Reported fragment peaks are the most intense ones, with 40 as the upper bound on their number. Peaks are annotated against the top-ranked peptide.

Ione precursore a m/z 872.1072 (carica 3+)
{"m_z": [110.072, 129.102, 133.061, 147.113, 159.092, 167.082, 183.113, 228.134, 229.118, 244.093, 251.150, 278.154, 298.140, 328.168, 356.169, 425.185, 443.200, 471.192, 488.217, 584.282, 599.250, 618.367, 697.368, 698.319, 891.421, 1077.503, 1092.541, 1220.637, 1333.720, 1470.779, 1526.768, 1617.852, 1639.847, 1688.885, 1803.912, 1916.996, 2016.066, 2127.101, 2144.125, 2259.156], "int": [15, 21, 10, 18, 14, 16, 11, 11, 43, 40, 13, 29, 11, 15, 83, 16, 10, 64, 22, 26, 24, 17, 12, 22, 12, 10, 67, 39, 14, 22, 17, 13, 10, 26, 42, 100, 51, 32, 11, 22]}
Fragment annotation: 147.113 [y1 +K], 278.154 [y2 +M], 618.367 [y5 +LNI], 1092.541 [y9], 1220.637 [y10 +K], 1333.720 [y11 +I], 1470.779 [y12 +H], 1617.852 [y13 +F], 1688.885 [y14 +A], 1803.912 [y15 +D], 1916.996 [y16 +L], 2016.066 [y17 +V], 2144.125 [y18 +Q], 2259.156 [y19 +D], 471.192 [b4], 599.250 [b5 +Q], 698.319 [b6 +V], 129.102 [y1-H2O], 2127.101 [y18-NH3], 328.168 [a3], 443.200 [a4], 228.134 [internal QV], 229.118 [internal LD], 244.093 [internal DQ], 251.150 [internal HI], 488.217 [internal MLDQ], 110.072 [immonium H]
Proposed peptide: [Gln->pyro-Glu]-QMLDQVLDAFHIKPDFDLNIMK - 0.99
Modified residues: cyclisation to pyroglutamate on the N-terminus
Chemical formula: C119H184N28O34S2
Calculated mass: 2613.2971 Da
Precursor error: +1.0 ppm
Organism: Bacillus subtilis
Precursor neutral mass: 2613.300 Da

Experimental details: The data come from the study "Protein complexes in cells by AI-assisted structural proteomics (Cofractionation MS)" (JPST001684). The analysed material came from Bacillus subtilis subsp. subtilis str. 168. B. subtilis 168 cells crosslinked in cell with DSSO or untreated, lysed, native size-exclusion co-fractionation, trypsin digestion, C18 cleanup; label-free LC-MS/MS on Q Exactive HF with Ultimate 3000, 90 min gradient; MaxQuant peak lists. Digestion protease: trypsin.